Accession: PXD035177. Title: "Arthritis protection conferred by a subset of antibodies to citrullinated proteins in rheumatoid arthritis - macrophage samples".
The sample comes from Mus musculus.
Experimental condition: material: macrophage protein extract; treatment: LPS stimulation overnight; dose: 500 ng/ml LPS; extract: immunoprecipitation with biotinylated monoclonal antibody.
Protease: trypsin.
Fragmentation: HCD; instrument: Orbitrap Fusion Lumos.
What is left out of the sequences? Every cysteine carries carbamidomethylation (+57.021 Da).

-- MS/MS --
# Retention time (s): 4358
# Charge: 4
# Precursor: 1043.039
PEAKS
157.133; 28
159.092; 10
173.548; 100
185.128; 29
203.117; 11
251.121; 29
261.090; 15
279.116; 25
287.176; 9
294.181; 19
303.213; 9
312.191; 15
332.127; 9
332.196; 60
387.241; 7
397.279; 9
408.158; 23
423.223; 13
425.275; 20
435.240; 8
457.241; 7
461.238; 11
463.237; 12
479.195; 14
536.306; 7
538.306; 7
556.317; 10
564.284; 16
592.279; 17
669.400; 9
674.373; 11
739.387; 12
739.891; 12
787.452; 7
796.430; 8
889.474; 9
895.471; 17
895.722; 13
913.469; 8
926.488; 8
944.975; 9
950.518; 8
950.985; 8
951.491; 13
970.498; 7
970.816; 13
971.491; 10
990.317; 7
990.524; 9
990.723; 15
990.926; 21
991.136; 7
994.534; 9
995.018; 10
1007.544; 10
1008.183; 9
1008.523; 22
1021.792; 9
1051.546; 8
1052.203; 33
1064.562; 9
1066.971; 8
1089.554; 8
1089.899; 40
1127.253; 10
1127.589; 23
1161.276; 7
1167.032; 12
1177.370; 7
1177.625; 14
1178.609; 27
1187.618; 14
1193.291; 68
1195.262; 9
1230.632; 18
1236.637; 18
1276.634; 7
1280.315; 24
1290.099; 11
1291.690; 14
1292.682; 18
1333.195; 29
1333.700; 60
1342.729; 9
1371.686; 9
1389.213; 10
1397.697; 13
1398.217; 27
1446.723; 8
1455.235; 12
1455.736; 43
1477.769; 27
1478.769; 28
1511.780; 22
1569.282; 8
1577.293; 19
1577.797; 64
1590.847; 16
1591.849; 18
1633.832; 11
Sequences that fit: {"ALFMEPTLLMLDEPTNHLDLNAVIWLNNYLQGWRK": "99%"}
Modifications: none
Intensity explained: 52%
Bonds covered: 20 of 34
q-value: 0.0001
Taxon: Mus musculus
Residues whose order the peaks leave open: A1-L2, P6-T7, D12-E13, P14-D19, L20-V23, Q31-W33, R34-K35
Fragment matches: 303.213 -> y2; 674.373 -> y5; 787.452 -> y6; 950.518 -> y7; 1064.562 -> y8; 1178.609 -> y9; 1291.690 -> y10; 1477.769 -> y11; 739.387 -> y11++; 1590.847 -> y12; 994.534 -> y16++; 1333.195 -> y22++; 1455.235 -> y24++; 970.498 -> y24+++; 1511.780 -> y25++; 1008.183 -> y25+++; 1577.293 -> y26++; 1633.832 -> y27++; 1089.554 -> y27+++; 1127.253 -> y28+++; 1193.291 -> y30+++; 185.128 -> b2; 332.196 -> b3; 463.237 -> b4; 592.279 -> b5; 1389.213 -> y23-NH3++; 1446.723 -> y24-NH3++; 157.133 -> a2; 435.240 -> a4; 564.284 -> a5; 294.181 -> int. PTL-H2O; 312.191 -> int. PTL; 408.158 -> int. FME; 425.275 -> int. PTLL; 556.317 -> int. PTLLM; 669.400 -> int. PTLLML; 159.092 -> W immonium; 739.891 -> y11++ M+1; 1008.523 -> y25+++ M+1; 1127.589 -> y28+++ M+1; 1292.682 -> y10 M+1; 1333.700 -> y22++ M+1; 1478.769 -> y11 M+1; 1577.797 -> y26++ M+1; 1591.849 -> y12 M+1